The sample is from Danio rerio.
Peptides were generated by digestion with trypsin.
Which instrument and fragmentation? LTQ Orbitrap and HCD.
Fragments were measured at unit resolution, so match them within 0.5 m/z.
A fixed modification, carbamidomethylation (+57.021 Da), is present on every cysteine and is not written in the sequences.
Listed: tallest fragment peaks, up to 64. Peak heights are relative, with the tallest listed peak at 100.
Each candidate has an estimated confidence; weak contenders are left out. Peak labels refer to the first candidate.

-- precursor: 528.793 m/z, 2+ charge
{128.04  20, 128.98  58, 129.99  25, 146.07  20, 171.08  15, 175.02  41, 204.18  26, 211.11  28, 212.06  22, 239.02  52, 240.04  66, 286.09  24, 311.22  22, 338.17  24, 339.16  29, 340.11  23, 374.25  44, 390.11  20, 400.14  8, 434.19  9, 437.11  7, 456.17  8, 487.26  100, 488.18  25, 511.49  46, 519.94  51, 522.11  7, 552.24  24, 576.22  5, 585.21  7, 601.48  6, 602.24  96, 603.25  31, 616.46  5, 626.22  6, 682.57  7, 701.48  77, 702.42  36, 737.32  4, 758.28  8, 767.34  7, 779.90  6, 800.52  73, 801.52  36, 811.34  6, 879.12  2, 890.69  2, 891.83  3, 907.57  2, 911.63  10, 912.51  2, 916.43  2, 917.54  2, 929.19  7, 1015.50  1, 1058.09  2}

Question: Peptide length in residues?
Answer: The peptide has 9 residues.

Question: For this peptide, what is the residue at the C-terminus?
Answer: That is arginine (R).

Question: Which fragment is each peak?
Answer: 175.02 y1+, 374.25 y3+, 487.26 y4+, 602.24 y5+, 701.48 y6+, 800.52 y7+, 286.09 y2-NH3+, 585.21 y5-NH3+, 911.63 y8-NH3+, 239.02 b2-H2O+, 240.04 b2-NH3+, 338.17 b3-H2O+, 339.16 b3-NH3+, 437.11 b4-H2O+, 552.24 b5-H2O+, 737.32 b7-NH3+, 519.94 precursor-H2O++, 488.18 y4+ iso1, 603.25 y5+ iso1, 702.42 y6+ iso1, 801.52 y7+ iso1, 912.51 y8-NH3+ iso1

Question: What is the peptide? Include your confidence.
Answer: QQVVDIAQR (99%)

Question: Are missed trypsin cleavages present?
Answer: Missed sites: 0.

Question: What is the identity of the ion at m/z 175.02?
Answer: The identity of the m/z 175.02 peak is y1+: the last residue (R), charge 1+.

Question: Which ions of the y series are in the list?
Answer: y1, y3, y4, y5, y6 and y7.